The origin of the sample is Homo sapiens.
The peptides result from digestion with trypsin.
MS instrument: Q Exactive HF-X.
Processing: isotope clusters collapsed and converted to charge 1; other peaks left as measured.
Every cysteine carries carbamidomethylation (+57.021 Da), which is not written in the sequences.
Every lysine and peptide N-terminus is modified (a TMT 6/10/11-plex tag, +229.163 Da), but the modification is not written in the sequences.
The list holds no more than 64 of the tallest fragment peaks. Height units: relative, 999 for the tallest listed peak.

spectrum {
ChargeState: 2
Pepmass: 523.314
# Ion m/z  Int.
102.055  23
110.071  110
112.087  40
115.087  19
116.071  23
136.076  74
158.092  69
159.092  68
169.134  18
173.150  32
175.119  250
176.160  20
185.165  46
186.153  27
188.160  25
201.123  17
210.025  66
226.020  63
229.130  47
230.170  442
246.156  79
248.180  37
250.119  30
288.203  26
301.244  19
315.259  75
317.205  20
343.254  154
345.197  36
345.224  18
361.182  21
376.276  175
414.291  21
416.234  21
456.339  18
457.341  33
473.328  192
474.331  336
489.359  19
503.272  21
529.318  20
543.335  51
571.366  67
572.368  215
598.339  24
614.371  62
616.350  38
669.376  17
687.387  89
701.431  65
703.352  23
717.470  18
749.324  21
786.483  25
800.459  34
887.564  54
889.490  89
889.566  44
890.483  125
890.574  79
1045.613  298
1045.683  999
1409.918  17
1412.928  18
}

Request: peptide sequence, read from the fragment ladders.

The neutral mass is 1044.613 Da for the 2+ precursor at m/z 523.314.

Starting from water plus a proton (19.018), the y series reads from the C-terminus:
y1 175.119: +156.101 = R
y2 246.156: +71.037 = A
y? 701.431: +455.275 = an unassigned stretch
Taking the last y ion from MH+ leaves 344.19 = D with the terminal +229.16

The b ladder begins at 1.007 (a proton) and is read from the N-terminus:
b1 345.197: +344.190 = D with the terminal +229.16
b2 416.234: +71.037 = A
b3 529.318: +113.084 = L/I
b4 616.350: +87.032 = S
b5 687.387: +71.037 = A
Gap from the last b ion to MH+ - H2O: 340.22 = an unassigned stretch

b 687.387 plus y 246.156 differs from the neutral mass plus two protons by 113.08 = L/I

The matching peptide is DALSALAR; 1044.613 Da is its calculated mass. The steps do not tell L from I, so the letters chosen there are not shown by the ladders.

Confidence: 99%
Peak annotations: 112.087: immonium R-17, 158.092: y1-17, 175.119: y1, 229.130: y2-17, 230.170: whole tag, 246.156: y2, 317.205: a1, 345.197: b1, 416.234: b2, 529.318: b3, 598.339: b4-18, 616.350: b4, 669.376: b5-18, 687.387: b5, 701.431: y7